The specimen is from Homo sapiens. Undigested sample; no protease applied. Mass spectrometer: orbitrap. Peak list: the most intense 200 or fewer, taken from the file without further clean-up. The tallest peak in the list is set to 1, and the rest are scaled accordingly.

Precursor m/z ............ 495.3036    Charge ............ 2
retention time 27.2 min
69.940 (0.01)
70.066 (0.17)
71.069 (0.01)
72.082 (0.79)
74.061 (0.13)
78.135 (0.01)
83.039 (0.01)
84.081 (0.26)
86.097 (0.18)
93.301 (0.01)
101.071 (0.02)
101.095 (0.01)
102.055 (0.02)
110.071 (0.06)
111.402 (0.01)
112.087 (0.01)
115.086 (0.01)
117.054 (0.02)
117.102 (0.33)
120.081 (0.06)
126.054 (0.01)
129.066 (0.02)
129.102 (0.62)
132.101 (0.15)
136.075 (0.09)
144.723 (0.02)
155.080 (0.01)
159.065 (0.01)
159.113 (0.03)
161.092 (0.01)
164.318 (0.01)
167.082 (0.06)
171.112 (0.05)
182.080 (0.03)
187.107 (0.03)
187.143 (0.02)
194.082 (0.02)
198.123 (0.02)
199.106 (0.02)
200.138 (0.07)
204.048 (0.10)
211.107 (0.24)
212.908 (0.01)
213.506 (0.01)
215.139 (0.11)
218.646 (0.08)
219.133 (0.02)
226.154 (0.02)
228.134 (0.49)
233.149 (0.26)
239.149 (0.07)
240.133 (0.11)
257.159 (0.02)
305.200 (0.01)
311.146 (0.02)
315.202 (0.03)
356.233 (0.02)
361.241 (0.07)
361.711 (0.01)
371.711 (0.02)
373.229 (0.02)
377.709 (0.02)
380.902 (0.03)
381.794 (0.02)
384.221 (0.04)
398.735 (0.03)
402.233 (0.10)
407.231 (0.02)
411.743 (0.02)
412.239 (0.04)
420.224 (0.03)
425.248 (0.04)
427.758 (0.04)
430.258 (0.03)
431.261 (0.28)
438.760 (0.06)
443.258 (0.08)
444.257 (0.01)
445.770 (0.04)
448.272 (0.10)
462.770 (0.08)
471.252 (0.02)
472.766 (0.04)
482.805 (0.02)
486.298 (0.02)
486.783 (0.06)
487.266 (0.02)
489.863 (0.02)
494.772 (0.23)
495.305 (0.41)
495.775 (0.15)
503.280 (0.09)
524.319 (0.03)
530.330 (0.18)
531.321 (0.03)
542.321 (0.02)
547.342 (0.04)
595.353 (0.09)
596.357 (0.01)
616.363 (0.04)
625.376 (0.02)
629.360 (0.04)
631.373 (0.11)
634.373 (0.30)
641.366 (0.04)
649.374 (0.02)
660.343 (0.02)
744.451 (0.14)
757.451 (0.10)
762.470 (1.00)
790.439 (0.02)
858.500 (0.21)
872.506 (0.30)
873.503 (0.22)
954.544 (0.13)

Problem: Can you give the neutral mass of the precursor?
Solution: 988.593 Da. Working: subtract the proton mass 1.00728 from the m/z, then multiply by 2.

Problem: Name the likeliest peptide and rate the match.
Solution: VQKSVSKTL
P(correct): 0.99

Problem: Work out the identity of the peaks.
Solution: 72.082 = V immonium, 74.061 = T immonium, 84.081 = K-NH3 immonium, 86.097 = L/I immonium, 101.071 = Q immonium, 132.101 = y1, 159.113 = internal SV-CO, 187.107 = internal SV, 200.138 = a2, 211.107 = b2-NH3, 215.139 = y2-H2O, 228.134 = b2, 233.149 = y2, 257.159 = internal QK, 315.202 = internal KSV, 356.233 = b3, 361.241 = y3, 373.229 = y7-NH3++, 402.233 = internal KSVS, 425.248 = b4-H2O, 430.258 = y4-H2O, 443.258 = b4, 444.257 = b4 isotope, 445.770 = y8++, 448.272 = y4, 486.298 = precursor-H2O++, 486.783 = precursor-NH3++, 495.305 = precursor++, 524.319 = b5-H2O, 542.321 = b5, 547.342 = y5, 616.363 = y6-H2O, 629.360 = b6, 634.373 = y6, 744.451 = y7-H2O, 757.451 = b7, 762.470 = y7, 858.500 = b8, 872.506 = y8-H2O, 873.503 = y8-H2O isotope

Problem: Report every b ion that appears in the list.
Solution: b2, b3, b4, b5, b6, b7 and b8.

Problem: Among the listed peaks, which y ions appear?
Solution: y1, y2, y3, y4, y5, y6, y7 and y8.

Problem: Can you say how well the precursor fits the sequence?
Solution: Error in ppm: +1.0 (calculated m/z 495.3031).